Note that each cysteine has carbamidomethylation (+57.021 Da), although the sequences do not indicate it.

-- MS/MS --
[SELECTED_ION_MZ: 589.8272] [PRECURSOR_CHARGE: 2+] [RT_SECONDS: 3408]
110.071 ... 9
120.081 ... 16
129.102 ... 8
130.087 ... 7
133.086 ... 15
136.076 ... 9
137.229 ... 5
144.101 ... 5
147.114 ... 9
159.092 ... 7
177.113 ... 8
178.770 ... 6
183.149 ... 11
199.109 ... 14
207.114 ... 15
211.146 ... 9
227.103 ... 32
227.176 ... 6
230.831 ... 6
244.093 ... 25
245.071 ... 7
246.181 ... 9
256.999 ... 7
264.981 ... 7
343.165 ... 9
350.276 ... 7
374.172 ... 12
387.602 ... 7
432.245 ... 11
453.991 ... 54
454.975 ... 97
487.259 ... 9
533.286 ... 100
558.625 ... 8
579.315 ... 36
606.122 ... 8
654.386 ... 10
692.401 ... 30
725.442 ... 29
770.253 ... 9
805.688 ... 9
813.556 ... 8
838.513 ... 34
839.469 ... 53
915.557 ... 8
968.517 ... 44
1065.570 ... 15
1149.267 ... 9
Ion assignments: 147.114 = y1 | 246.181 = y2 | 432.245 = y4 | 579.315 = y5 | 692.401 = y6 | 839.469 = y7 | 968.517 = y8 | 1065.570 = y9 | 533.286 = y9^2 | 211.146 = b2 | 487.259 = b4 | 129.102 = y1-18 | 130.087 = y1-17 | 183.149 = a2 | 199.109 = internal PE-28 | 227.103 = internal PE | 374.172 = internal PEF | 120.081 = imm(F)
Rank 1: IPEFLFGEVK (prob. 99%)
Modified residues: none
Elemental formula: C58H87N11O15
Calculated monoisotopic mass: 1177.6383 Da
Precursor error: +1.3 ppm
Cleavages seen: 8 of 9
Organism: Homo sapiens
Neutral mass: 1177.640 Da
Stretches of unproven order: G7-E8

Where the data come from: The sample is from Homo sapiens. Dissociation method: HCD.